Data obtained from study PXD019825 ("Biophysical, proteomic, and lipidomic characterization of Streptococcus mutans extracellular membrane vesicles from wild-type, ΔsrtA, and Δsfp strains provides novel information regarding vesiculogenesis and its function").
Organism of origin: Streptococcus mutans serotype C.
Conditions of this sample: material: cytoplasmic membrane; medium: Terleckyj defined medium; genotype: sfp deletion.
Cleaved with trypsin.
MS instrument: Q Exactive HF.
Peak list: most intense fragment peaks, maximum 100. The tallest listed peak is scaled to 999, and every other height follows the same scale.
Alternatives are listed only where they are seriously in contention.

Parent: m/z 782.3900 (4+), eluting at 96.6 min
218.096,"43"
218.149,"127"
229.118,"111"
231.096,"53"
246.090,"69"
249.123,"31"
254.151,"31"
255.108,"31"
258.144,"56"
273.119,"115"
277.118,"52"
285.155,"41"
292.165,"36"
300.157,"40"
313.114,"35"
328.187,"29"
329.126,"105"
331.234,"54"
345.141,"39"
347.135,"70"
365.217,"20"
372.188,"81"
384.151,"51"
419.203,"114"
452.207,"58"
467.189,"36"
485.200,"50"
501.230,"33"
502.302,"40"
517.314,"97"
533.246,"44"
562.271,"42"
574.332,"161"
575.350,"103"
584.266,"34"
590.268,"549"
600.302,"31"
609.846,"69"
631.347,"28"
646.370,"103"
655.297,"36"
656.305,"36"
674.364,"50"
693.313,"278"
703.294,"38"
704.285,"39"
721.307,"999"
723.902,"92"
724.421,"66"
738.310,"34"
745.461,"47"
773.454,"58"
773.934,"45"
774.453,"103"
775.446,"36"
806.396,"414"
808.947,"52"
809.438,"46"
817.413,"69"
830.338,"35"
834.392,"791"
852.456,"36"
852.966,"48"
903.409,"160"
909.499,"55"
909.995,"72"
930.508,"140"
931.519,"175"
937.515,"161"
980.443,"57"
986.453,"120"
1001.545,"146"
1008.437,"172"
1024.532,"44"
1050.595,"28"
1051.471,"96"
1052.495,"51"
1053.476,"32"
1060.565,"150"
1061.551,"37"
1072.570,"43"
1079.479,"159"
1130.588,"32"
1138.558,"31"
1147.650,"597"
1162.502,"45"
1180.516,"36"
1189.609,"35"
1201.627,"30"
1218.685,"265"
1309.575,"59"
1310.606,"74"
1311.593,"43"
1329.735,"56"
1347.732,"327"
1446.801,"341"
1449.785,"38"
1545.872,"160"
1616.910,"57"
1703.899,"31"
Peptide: RFDNGMIC(pam)ATENSAVVEAPIYKEWLAK - probable, 90%
Formula: C139H216N36O42S2
Calculated mass: 3125.5314 Da
Share of listed intensity explained: 74%
Bonds covered: 21 of 26
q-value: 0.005
Protein: Aldehyde-alcohol dehydrogenase (adhE, A0AAX1K2M4)
Location: 250-276
Species: Streptococcus mutans
Observed mass: 3125.531 Da
Peaks accounted for: 721.307: b6, 834.392: b7, 1147.650: y9, 590.268: b5, 806.396: a7, 1446.801: y12, 1347.732: y11, 693.313: a6, 1218.685: y10, 1008.437: b8, 937.515: y7, 574.332: y9++, 1545.872: y13, 1079.479: b9, 218.149: y2, 273.119: int NSA, 419.203: b3, 229.118: int VE, 329.126: int C(pam)AT-H2O, 774.453: y6, 517.314: y4, 723.902: y12++, 372.188: int NSAV, 909.995: y16++ M+1, 347.135: int C(pam)AT, 246.090: int C(pam)A, 609.846: y10++, 1309.575: b11, 1616.910: y14, 980.443: a8, 258.144: int KE, 1329.735: y11-H2O, 909.499: y16++, 331.234: y3, 231.096: int TE, 808.947: y14++, 674.364: y11++, 1162.502: b10-H2O, 533.246: b4, 1024.532: y18++, 218.096: int C(pam)A-CO, 562.271: a5, 300.157: int VEA, 502.302: int PIYK, 345.141: int TEN, 704.285: b6-NH3, 703.294: b6-H2O, 1180.516: b10, 655.297: b11++, 292.165: int YK, 255.108: int NSA-H2O, 1138.558: y20-NH3++, 328.187: int VVE, 631.347: int PIYKE, 1050.595: y8